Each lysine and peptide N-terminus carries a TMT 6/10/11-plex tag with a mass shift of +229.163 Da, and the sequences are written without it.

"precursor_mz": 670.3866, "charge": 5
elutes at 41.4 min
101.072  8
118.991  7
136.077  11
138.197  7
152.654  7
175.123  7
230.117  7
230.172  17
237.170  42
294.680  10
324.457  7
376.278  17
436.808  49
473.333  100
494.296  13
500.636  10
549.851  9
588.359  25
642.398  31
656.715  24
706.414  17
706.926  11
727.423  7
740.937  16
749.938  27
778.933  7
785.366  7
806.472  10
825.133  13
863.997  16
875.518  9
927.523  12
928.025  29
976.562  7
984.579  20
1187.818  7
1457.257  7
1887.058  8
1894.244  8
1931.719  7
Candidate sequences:
1) ATLKPEGQQSLDQLYTQLSSLDPK [99%]
Modifications: only the fixed ones | Chemical formula: C140[13C]12H250N33[15N]3O47 | Precursor mass error: +11.1 ppm | Share of listed intensity explained: 72% | Bond coverage: 13 of 23 | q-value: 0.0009 | Neutral mass: 3346.897 Da
Peak identities: immonium Q (101.072); immonium Y (136.077); int(TQ) (230.117); tag ion (230.172); y2(2+) (237.170); y3(2+) (294.680); y1 (376.278); b4(2+) (436.808); y2 (473.333); b6(2+) (549.851); y3 (588.359); b8(2+) (642.398); b9(2+) (706.414); b10-18(2+) (740.937); b10(2+) (749.938); b11(2+) (806.472); b12(2+) (863.997); y6 (875.518); b13(2+) (928.025); b14(2+) (984.579)

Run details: Proteolysis was carried out with trypsin. Fragment ions were generated by HCD.